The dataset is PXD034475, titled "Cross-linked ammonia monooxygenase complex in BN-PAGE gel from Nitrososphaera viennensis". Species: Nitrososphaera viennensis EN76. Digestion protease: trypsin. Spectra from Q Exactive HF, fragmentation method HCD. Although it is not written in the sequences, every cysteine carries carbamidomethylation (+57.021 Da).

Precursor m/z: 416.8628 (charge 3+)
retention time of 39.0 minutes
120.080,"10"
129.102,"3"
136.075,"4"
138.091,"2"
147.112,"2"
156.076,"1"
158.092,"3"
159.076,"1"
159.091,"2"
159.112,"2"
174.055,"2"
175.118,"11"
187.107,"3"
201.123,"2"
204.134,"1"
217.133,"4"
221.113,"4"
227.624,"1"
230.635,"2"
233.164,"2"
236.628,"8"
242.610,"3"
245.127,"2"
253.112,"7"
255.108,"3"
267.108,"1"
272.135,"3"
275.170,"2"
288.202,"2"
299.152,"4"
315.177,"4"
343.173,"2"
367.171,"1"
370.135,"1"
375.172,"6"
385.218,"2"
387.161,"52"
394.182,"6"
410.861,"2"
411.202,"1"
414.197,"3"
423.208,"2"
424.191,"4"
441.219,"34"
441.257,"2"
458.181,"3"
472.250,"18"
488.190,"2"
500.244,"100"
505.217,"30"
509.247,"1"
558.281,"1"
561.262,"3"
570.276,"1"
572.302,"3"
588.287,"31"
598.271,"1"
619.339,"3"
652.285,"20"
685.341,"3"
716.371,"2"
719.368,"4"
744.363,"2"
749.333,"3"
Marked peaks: 500.244: b4, 387.161: b3, 441.219: y5-CH4SO, 588.287: y6-CH4SO, 505.217: y5, 652.285: y6, 472.250: a4, 175.118: y1, 120.080: immonium F, 253.112: y5^2, 375.172: y7^2, 221.113: y5-CH4SO^2, 315.177: y3-CH4SO, 299.152: b5^2, 217.133: int. PF-CO, 272.135: b2, 685.341: y7-CH4SO, 255.108: b2-NH3, 749.333: y7, 158.092: y1-NH3, 410.861: precursor-H2O^3, 343.173: y7-CH4SO^2, 716.371: a6, 385.218: int. RDL, 744.363: b6, 245.127: int. PF, 488.190: y5-NH3, 370.135: b3-NH3
Possible identities:
1. DRDLPFGS[Dehydrated]GM[Oxidation]R (fairly high)
Source protein: tRNA (guanine(46)-N(7))-methyltransferase (NVIE_015460, A0A060HKM2) | Measured neutral mass: 1247.567 Da